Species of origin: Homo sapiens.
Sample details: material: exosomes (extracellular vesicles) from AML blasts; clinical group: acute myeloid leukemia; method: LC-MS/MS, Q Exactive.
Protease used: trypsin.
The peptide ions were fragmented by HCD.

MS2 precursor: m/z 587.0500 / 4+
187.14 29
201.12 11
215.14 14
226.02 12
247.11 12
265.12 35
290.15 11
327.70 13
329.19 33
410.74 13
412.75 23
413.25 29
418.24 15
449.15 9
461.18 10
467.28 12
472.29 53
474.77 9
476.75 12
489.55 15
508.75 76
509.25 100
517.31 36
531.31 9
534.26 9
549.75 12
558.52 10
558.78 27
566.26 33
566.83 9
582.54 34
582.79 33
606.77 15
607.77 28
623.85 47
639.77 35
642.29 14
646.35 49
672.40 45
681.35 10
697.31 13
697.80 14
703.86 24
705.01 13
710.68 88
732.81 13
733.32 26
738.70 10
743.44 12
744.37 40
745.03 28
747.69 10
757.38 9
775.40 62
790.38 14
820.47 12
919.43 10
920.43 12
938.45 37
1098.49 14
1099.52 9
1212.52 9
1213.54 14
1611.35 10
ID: [Acetyl]-LTGIKHELQANC[Carbamidomethyl]YEEVKDR (98%)
Modifications: acetylation on the N-terminus and carbamidomethylation on C12
Monoisotopic mass: 2344.1481 Da
Explained intensity: 26%
Cleavages seen: 9 of 18
Neutral mass: 2344.171 Da
Residues whose order the peaks leave open: L1-Q9, D18-R19
Interpreted peaks:
290.15	y2
418.24	y3
517.31	y4
646.35	y5
775.40	y6
938.45	y7
1098.49	y8
549.75	y8^2+
1212.52	y9
606.77	y9^2+
642.29	y10^2+
757.38	y6-H2O
920.43	y7-H2O
697.31	y11-H2O^2+
697.80	y11-NH3^2+
582.54	prec-H2O^4+
582.79	prec-NH3^4+